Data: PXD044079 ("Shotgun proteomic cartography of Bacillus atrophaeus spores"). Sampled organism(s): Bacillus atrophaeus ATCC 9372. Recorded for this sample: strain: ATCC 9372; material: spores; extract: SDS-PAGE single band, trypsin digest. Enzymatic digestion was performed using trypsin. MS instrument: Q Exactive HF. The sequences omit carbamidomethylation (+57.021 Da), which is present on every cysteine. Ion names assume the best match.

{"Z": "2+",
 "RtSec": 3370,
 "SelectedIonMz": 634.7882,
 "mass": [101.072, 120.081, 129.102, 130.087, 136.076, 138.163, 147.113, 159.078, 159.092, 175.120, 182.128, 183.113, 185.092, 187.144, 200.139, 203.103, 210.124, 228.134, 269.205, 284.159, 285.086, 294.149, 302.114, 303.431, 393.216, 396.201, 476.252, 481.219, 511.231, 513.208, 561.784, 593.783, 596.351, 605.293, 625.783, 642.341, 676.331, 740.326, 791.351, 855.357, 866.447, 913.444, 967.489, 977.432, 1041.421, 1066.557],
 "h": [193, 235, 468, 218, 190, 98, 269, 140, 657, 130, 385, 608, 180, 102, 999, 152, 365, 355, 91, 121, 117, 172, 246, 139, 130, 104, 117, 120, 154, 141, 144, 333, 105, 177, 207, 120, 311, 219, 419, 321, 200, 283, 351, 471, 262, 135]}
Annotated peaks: y1 +K = 147.11; y2 +M[+15.9949] = 294.15; y3 +V = 393.22; y6 +AEM[+15.9949] = 740.33; y7 +D = 855.36; b2 +QV = 228.13; y1-H2O = 129.10; y1-NH3 = 130.09; y4-CH4SO = 476.25; y5-CH4SO = 605.29; y6-CH4SO = 676.33; y8-CH4SO = 977.43; b2-H2O = 210.12; b3-H2O = 396.20; b4-H2O = 511.23; a1 = 101.07; a2 = 200.14; parent-H2O^2+ = 625.78; internal WD = 302.11; W immonium = 159.09
Best candidate: QVWDAEM[+15.9949]VM[+15.9949]K
Certainty: 0.99
Modified residues: oxidation on M7 and oxidation on M9
Elemental formula: C54H85N13O18S2
Precursor error: +3.3 ppm
Backbone bonds with an ion: 6 of 9
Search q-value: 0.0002
Source protein: Alanine dehydrogenase (BATR1942_13785, A0ABM5M0W5)
Measured neutral mass: 1267.562 Da
Residues the ladder does not order: Q1-V2, A5-M7